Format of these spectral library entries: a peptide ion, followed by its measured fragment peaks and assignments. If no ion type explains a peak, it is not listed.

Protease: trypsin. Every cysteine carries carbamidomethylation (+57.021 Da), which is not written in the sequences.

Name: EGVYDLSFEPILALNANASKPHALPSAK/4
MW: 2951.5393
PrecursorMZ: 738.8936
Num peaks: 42
207.113 38 internal SF-CO
211.144 36 internal PI
235.107 21 internal SF
268.130 16 b3-H2O
277.118 18 internal FE
279.097 34 internal YD
286.139 26 b3
324.228 22 internal PIL
364.150 14 internal SFE
378.167 9 internal VYD
384.224 11 y4-H2O
392.183 8 internal YDL
395.266 21 internal PILA
402.235 100 y4
419.241 11 internal PHAL
431.193 14 b4-H2O
515.320 15 y5
546.220 37 b5-H2O
586.361 10 y6
638.370 9 y19^3
646.358 8 y13^2
659.296 8 b6-H2O
703.381 14 y14^2
723.417 8 y7
746.335 10 b7-H2O
759.923 10 y15^2
760.427 11 y15^2 isotope
795.445 20 y16^2
795.946 22 y16^2 isotope
820.469 70 y8
851.984 18 y17^2
948.562 13 y9
957.055 25 y19^2
957.552 33 y19^2 isotope
1035.597 17 y10
1040.461 21 b9
1106.628 13 y11
1220.680 14 y12
1250.594 10 b11
1291.707 13 y13
1405.756 15 y14
1518.836 9 y15
Match probability: 99%